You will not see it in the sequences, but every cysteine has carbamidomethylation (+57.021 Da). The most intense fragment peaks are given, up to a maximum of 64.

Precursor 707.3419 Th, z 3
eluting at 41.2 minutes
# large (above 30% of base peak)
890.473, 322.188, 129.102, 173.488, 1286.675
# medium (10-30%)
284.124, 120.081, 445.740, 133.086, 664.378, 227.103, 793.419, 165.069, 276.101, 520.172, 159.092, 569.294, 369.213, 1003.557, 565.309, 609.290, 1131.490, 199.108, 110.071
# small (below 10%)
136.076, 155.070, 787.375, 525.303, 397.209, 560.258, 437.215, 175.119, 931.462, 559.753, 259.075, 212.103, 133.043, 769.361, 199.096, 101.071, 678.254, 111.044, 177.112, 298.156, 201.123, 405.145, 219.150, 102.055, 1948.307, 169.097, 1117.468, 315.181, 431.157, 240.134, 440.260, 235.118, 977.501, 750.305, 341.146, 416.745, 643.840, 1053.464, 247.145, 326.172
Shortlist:
1. M[Oxidation]QEDWKPADIPEVKDFR | 99%
Elemental formula: C94H142N24O30S | Calculated mass: 2119.0044 Da | Explained intensity: 64% | Cleavages seen: 12 of 16 | Observed mass: 2119.004 Da | Residues the ladder does not order: M1-Q2, W5-K6, P7-D9
Marked peaks: 101.07 [Imm-Q] | 102.06 [Imm-E] | 120.08 [Imm-F] | 159.09 [Imm-W] | 169.10 [internal-PA] | 175.12 [y1+] | 199.11 [internal-PE-CO] | 212.10 [b2-CH4SO+] | 227.10 [internal-PE] | 259.08 [b2-NH3+] | 276.10 [b2+] | 284.12 [internal-PAD] | 315.18 [internal-WK] | 322.19 [y2+] | 326.17 [internal-DIP] | 341.15 [b3-CH4SO+] | 397.21 [internal-PADI] | 405.15 [b3+] | 431.16 [internal-EDW] | 437.22 [y3+] | 445.74 [y7++] | 520.17 [b4+] | 565.31 [y4+] | 569.29 [internal-PEVKD] | 643.84 [y11++] | 664.38 [y5+] | 769.36 [b13-H2O++] | 793.42 [y6+] | 890.47 [y7+] | 1003.56 [y8+] | 1053.46 [b9-CH4SO+] | 1117.47 [b9+] | 1286.68 [y11+]

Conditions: The proteins were cleaved with trypsin. Spectra from Orbitrap Fusion, fragmentation method HCD.